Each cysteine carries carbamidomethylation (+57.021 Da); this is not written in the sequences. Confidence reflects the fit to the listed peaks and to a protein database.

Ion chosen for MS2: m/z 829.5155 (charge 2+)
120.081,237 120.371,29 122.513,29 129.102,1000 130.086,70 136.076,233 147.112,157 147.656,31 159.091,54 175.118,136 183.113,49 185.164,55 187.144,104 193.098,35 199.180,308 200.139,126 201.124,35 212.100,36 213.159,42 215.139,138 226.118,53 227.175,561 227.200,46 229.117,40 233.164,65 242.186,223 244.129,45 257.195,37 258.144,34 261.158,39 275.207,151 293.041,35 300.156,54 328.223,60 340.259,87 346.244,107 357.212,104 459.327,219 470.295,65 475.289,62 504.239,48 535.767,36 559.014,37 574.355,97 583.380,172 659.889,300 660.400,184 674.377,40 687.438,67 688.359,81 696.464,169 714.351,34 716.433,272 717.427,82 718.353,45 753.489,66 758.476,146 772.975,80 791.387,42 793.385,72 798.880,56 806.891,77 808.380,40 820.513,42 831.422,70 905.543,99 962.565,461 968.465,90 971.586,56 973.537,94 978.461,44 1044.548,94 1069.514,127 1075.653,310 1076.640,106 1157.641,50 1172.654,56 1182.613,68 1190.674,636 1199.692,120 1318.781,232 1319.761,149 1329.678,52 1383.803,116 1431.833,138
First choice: LLLKDLGFALDLAKK (near certain, 99%)
Calculated mass: 1657.0178 Da; Bond coverage: 14 of 14; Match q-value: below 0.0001; Order not shown by the fragments: none
Explained peaks: 120.081 (immonium F) | 129.102 (y1-H2O) | 130.086 (y1-NH3) | 147.112 (y1) | 199.180 (a2) | 200.139 (int. AK) | 201.124 (int. DL-CO) | 227.175 (b2) | 229.117 (int. DL) | 242.186 (int. LK) | 244.129 (int. KD) | 257.195 (y2-H2O) | 275.207 (y2) | 300.156 (int. ALD) | 340.259 (b3) | 346.244 (y3) | 357.212 (int. LKD) | 459.327 (y4) | 470.295 (int. LLKD) | 574.355 (y5) | 583.380 (b5) | 659.889 (y12^2) | 687.438 (y6) | 696.464 (b6) | 716.433 (y13^2) | 753.489 (b7) | 758.476 (y7) | 772.975 (y14^2) | 820.513 (precursor-H2O^2) | 905.543 (y8) | 962.565 (y9) | 971.586 (b9) | 1075.653 (y10) | 1172.654 (y11-H2O) | 1190.674 (y11) | 1199.692 (b11) | 1318.781 (y12)

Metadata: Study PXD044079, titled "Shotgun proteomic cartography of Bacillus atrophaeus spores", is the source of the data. The sample derives from Bacillus atrophaeus ATCC 9372. Sample conditions: strain: ATCC 9372; material: spores; extract: SDS-PAGE single band, trypsin digest. The proteins had been digested by trypsin. MS/MS acquired on Q Exactive HF.